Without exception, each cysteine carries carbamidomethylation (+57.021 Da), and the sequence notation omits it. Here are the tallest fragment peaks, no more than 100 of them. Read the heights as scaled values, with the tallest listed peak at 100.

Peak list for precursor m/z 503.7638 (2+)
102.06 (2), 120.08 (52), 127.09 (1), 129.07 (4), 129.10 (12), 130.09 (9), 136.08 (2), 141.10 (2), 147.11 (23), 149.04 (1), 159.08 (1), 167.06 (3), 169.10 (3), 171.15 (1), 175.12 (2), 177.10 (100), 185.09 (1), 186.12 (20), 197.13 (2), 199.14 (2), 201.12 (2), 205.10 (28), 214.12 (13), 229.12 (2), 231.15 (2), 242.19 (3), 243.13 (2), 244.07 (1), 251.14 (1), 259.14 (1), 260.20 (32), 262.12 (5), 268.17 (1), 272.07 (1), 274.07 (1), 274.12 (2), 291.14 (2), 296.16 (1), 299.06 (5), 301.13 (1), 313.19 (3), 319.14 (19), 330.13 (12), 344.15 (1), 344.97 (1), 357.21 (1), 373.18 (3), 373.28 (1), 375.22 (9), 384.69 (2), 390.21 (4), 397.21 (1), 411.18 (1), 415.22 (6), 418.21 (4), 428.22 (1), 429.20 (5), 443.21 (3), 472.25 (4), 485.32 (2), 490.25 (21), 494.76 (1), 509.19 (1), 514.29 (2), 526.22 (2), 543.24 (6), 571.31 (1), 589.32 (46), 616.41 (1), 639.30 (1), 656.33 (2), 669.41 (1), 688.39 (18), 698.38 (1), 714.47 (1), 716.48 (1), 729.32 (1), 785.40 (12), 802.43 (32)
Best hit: GFNVVDDIK - confident
Modifications: none | Elemental formula: C45H71N11O15 | Mass error: -0.1 ppm | Bond coverage: 7 of 8 | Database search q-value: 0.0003 | Observed mass: 1005.513 Da | Order not fixed by the main ion series: G1-F2
Peak assignments: 120.08 = imm F, 129.10 = y1-H2O, 130.09 = y1-NH3, 147.11 = y1, 171.15 = int. VV-CO, 177.10 = a2, 186.12 = int. NV-CO, 199.14 = int. VV, 201.12 = int. DI-CO, 205.10 = b2, 214.12 = int. NV, 229.12 = int. DI, 242.19 = y2-H2O, 260.20 = y2, 262.12 = int. FN, 291.14 = a3, 301.13 = b3-H2O, 313.19 = int. NVV, 319.14 = b3, 330.13 = int. VDD, 357.21 = y3-H2O, 375.22 = y3, 390.21 = a4, 418.21 = b4, 428.22 = int. NVVD, 429.20 = int. VVDD, 443.21 = int. VDDI, 490.25 = y4, 494.76 = p-H2O++, 571.31 = y5-H2O, 589.32 = y5, 688.39 = y6, 729.32 = b7-H2O, 785.40 = y7-NH3, 802.43 = y7

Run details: The origin of the sample is Marchantia polymorpha. Recorded for this sample: run type: fraction series; material: thallus with rhizoids; pooled conditions: Tak-1, Tak-2, Mpfer-1, Mpmri-1; extract: strong cation exchange fractionation; fraction: SCX fraction 5. Protein cleavage by trypsin. Fragmentation was carried out by HCD, with Q Exactive Plus as the instrument.